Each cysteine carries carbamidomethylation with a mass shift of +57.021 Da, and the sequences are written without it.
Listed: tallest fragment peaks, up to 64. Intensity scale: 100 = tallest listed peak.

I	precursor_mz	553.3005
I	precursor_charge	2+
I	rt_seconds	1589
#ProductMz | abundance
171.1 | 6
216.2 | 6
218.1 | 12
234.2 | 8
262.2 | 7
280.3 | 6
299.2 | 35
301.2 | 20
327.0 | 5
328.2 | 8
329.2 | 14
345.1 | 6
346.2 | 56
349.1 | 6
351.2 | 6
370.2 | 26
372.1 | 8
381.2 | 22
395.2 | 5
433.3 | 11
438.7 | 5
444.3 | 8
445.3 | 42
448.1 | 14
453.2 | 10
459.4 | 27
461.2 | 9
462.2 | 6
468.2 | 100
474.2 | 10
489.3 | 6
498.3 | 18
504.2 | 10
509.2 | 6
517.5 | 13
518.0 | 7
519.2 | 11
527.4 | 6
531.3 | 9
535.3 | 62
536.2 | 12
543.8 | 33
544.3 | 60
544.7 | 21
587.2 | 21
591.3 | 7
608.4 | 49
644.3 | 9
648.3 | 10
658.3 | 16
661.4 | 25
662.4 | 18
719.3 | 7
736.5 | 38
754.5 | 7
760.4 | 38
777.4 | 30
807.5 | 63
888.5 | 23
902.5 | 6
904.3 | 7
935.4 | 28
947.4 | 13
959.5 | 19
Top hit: AVQAQYVQAK
Est. probability: 99%
Modified residues: none | Monoisotopic mass: 1104.5928 Da | Mass error: -5.7 ppm | Share of listed intensity explained: 57% | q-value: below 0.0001 | Species: Prymnesium parvum | Measured neutral mass: 1104.586 Da | Order not fixed by the main ion series: none
Fragment matches: 468.2 -> y(8)^2, 807.5 -> y(7), 544.3 -> precursor-H2O^2, 346.2 -> y(3), 608.4 -> y(5), 445.3 -> y(4), 760.4 -> b(7), 736.5 -> y(6), 299.2 -> b(3), 935.4 -> y(8), 370.2 -> b(4), 661.4 -> b(6), 888.5 -> b(8), 959.5 -> b(9), 498.3 -> b(5), 329.2 -> y(3)-NH3, 218.1 -> y(2), 644.3 -> b(6)-NH3, 328.2 -> y(3)-H2O, 591.3 -> y(5)-NH3, 719.3 -> y(6)-NH3, 518.0 -> y(9)^2, 171.1 -> b(2)

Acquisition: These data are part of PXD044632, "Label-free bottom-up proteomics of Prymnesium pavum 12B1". Biological source: Prymnesium parvum. Recorded for this sample: strain: 12B1; material: lyophilized cell pellet; extract: tryptic peptides (urea/SDS lysate). Digestion was done with trypsin. The measurements used Orbitrap Fusion as the mass spectrometer and CID for fragmentation. MS2 resolution: low (0.5 m/z tolerance).